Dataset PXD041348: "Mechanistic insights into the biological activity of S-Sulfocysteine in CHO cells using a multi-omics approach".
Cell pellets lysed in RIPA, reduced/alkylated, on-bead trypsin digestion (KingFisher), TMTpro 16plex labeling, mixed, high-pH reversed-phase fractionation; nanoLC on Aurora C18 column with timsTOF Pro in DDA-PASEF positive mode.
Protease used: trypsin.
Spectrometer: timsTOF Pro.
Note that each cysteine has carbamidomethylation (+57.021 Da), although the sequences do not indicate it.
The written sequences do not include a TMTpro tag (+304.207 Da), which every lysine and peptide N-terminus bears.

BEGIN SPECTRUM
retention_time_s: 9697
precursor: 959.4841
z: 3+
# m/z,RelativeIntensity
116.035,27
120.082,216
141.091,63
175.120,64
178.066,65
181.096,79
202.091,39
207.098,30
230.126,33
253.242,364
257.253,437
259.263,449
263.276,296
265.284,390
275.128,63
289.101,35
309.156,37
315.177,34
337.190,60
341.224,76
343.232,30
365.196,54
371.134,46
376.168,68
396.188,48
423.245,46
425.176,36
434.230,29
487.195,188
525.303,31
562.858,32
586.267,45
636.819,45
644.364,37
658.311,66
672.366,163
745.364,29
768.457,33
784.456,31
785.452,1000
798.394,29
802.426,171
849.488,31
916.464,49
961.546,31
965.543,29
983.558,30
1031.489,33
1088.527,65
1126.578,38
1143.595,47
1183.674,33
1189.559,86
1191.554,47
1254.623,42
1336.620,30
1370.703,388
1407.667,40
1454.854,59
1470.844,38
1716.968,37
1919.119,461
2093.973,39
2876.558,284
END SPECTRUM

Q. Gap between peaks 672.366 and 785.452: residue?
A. Measured gap 113.086 versus residue mass 113.084: a match to leucine or isoleucine (L/I).

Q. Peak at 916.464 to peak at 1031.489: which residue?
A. A difference of 115.025 is observed; it matches aspartate (D), residue mass 115.027.

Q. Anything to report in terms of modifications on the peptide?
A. Negative.

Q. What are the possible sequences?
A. YGFLPTCQVVAFTGDNPASLAGMR, confident, 99%

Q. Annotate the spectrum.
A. 785.452 -> b4+, 1370.703 -> b9+, 120.082 -> F immonium, 487.195 -> int(PTCQ), 802.426 -> y8+, 672.366 -> b3+, 1189.559 -> y12+, 1088.527 -> y11+, 175.120 -> y1+, 916.464 -> y9+, 1143.595 -> b7+, 586.267 -> int(PTCQV), 1254.623 -> b8-NH3+, 1407.667 -> y14+, 644.364 -> a3+, 309.156 -> y6-NH3++, 1031.489 -> y10+, 525.303 -> b2+, 983.558 -> b6+, 1336.620 -> y13+, 965.543 -> b6-H2O+, 745.364 -> y15-NH3++

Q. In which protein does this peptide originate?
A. Xylulose kinase (A0A8C2MKW5), residues 278 to 301 (not unique: other genes encoding it, 2).